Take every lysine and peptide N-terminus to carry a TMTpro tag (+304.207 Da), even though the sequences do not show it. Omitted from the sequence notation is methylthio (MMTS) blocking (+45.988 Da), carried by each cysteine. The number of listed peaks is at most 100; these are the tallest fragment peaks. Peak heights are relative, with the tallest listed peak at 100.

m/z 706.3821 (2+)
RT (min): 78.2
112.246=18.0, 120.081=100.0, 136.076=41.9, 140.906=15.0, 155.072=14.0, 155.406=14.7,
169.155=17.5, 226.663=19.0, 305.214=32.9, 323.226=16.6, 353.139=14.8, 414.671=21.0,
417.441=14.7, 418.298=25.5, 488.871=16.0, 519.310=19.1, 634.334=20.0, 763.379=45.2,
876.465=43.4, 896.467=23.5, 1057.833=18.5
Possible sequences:
  VDDEILGFIS [70%]
Interpreted peaks: 519.310 (b2 +VD); 634.334 (b3 +D); 763.379 (b4 +E); 876.465 (b5 +I); 120.081 (F immonium); 305.214 (whole tag)

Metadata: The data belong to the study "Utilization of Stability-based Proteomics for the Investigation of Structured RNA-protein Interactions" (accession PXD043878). Sample from Homo sapiens. The sample: strain: LNCaP; material: nuclear lysate. Enzymatic digestion was performed using trypsin. Precursors were fragmented using HCD; instrument: Orbitrap Exploris 480.